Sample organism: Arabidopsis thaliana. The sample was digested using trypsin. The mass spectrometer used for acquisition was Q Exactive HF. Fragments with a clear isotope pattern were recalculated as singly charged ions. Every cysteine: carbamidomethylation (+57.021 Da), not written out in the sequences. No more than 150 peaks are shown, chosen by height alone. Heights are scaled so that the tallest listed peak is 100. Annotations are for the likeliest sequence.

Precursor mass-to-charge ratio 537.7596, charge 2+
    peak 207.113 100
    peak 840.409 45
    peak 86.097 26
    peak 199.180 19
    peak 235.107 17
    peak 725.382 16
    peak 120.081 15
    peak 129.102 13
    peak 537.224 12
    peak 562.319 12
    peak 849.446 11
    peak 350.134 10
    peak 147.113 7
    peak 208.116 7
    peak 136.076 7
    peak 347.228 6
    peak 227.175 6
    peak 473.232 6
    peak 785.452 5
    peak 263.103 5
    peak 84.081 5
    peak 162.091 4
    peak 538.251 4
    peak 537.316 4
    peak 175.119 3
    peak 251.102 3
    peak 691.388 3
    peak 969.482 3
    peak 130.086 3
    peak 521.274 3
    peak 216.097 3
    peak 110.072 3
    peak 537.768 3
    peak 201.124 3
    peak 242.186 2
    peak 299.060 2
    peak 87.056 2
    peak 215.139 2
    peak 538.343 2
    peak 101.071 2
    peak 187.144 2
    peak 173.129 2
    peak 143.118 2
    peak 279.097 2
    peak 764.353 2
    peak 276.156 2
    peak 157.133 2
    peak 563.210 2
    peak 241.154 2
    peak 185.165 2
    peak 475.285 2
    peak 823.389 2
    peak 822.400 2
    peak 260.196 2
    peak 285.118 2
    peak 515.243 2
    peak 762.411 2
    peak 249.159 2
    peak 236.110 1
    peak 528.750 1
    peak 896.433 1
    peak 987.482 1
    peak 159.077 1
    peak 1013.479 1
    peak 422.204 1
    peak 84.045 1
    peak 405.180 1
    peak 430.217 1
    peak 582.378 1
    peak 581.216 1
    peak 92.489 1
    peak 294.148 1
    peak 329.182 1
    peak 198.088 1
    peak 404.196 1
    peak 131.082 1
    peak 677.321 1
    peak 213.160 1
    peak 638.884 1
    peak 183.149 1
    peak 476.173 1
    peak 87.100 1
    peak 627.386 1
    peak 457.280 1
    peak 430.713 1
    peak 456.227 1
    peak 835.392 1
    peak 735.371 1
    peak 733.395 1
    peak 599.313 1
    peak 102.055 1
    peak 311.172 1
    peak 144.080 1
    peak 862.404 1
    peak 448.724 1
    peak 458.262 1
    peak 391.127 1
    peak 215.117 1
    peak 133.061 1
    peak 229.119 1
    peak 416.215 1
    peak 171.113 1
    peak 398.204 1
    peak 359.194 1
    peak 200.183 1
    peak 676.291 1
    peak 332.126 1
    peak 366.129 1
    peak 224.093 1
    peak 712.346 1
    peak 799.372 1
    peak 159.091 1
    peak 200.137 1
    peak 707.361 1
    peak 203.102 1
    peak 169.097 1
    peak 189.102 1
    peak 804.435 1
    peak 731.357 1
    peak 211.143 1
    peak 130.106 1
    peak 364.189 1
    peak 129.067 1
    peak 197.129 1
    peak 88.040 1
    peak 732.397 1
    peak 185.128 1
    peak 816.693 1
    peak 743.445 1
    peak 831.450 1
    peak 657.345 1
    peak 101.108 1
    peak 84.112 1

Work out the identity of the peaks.
| m/z | ion |
|---|---|
| 147.113 | y(1) +K |
| 260.196 | y(2) +L |
| 347.228 | y(3) +S |
| 475.285 | y(4) +Q |
| 562.319 | y(5) +S |
| 725.382 | y(6) +Y |
| 840.409 | y(7) +D |
| 987.482 | y(8) +F |
| 235.107 | b(2) +SF |
| 350.134 | b(3) +D |
| 129.102 | y(1)-18 |
| 130.086 | y(1)-17 |
| 242.186 | y(2)-18 |
| 457.280 | y(4)-18 |
| 458.262 | y(4)-17 |
| 822.400 | y(7)-18 |
| 823.389 | y(7)-17 |
| 332.126 | b(3)-18 |
| 207.113 | a(2) |
| 528.750 | prec-18^2 |
| 173.129 | int(SL-28) |
| 198.088 | int(SQ-18) |
| 201.124 | int(SL) |
| 216.097 | int(SQ) |
| 251.102 | int(YS) |
| 263.103 | int(FD) |
| 279.097 | int(DY) |
| 311.172 | int(QSL-18) |
| 329.182 | int(QSL) |
| 366.129 | int(DYS) |
| 416.215 | int(SQSL) |
| 84.045 | immonium Q-17 |
| 84.081 | immonium K-17 |
| 86.097 | immonium L/I |
| 88.040 | immonium D |
| 101.071 | immonium Q |
| 101.108 | immonium K |
| 120.081 | immonium F |
| 136.076 | immonium Y |
| 87.100 | immonium L/I 13C |
| 130.106 | y(1)-18 13C |
| 208.116 | a(2) 13C |
| 236.110 | b(2) 13C |

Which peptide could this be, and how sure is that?
SFDYSQSLK (prob. 99%)

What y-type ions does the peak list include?
y1, y2, y3, y4, y5, y6, y7 and y8.

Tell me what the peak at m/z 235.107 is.
m/z 235.107 is labelled b(2), which refers to the first 2 residues (SF), charge 1+.